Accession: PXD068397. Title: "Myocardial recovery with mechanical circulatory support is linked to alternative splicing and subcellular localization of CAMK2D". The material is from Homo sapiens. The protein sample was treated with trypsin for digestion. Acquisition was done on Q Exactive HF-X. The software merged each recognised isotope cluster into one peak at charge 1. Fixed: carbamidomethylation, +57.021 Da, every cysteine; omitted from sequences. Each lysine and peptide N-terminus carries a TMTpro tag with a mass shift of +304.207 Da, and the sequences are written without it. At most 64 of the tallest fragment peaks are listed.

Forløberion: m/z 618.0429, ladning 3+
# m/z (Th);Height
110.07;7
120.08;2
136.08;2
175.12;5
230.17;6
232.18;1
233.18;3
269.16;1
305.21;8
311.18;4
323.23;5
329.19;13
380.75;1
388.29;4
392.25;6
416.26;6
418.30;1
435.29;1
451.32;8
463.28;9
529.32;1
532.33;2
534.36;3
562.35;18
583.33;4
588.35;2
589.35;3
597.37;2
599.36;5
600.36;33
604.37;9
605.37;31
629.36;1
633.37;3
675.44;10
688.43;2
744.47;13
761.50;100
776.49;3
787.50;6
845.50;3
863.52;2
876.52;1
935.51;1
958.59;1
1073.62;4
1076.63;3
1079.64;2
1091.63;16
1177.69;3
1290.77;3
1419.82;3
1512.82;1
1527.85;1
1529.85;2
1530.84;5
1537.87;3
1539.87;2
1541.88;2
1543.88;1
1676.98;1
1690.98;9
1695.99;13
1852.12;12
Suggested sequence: SAVITSLDPGRK
Chance of being right: 0.99
Formula: C69[13C]14H144N18[15N]4O24
Monoisotopic mass: 1851.1075 Da
Mass error: -0.3 ppm
Taxon: Homo sapiens
Labelled peaks: 761.50 -> y4; 562.35 -> b3; 1091.63 -> b8; 744.47 -> y4-17; 1852.12 -> precursor; 675.44 -> b4; 463.28 -> b2; 305.21 -> tag ion; 451.32 -> y1; 392.25 -> b1; 311.18 -> PGR internal; 1073.62 -> b8-18; 776.49 -> b5; 534.36 -> a3; 1177.69 -> y8; 1076.63 -> y7; 589.35 -> y8(2+); 1290.77 -> y9; 845.50 -> b6-18; 863.52 -> b6; 435.29 -> a2; 876.52 -> y5; 958.59 -> b7-18